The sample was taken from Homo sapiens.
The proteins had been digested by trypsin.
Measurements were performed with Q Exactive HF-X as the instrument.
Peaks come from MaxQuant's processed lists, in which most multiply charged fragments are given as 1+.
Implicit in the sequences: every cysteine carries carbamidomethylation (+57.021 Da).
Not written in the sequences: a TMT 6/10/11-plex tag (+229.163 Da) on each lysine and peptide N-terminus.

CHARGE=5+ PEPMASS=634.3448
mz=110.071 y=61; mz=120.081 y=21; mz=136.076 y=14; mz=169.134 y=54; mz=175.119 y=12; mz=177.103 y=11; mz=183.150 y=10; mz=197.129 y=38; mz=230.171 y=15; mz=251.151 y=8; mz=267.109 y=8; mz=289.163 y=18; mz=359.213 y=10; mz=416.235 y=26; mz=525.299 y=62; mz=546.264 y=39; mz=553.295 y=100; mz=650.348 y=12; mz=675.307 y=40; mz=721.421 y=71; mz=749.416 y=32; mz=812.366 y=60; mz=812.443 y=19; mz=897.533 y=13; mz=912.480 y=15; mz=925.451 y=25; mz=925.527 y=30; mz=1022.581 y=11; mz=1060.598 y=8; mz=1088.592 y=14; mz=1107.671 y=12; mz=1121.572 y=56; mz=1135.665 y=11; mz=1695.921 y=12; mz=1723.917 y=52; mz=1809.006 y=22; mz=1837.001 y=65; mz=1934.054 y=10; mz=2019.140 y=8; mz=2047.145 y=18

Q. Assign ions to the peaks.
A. {"175.119": "y1 +R", "289.163": "y2 +N", "546.264": "y5 +GAE", "675.307": "y6 +E", "812.366": "y7 +H", "925.451": "y8 +L", "1121.572": "y10 +PV", "359.213": "b1 +E", "416.235": "b2 +G", "553.295": "b3 +H", "650.348": "b4 +P", "749.416": "b5 +V", "912.480": "b6 +Y", "1723.917": "b13", "1837.001": "b14 +I", "1934.054": "b15 +P", "2047.145": "b16 +I", "525.299": "a3", "721.421": "a5", "1695.921": "a13", "1809.006": "a14", "2019.140": "a16", "169.134": "internal PV-CO", "197.129": "internal PV", "251.151": "internal LH", "267.109": "internal HE", "110.071": "H immonium", "136.076": "Y immonium", "230.171": "whole tag"}

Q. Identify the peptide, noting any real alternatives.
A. EGHPVYPQLRPGYIPIPVLHEGAENR
P(correct): 0.99

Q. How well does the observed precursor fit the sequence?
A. The computed m/z is 634.3449; the error is therefore -0.1 ppm.

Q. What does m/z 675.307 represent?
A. The peak at m/z 675.307 is the ion y6, which here means the last 6 residues (EGAENR), charge 1+.

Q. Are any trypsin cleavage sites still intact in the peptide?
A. There are none.

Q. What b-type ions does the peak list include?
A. b1, b2, b3, b4, b5, b6, b13, b14, b15 and b16.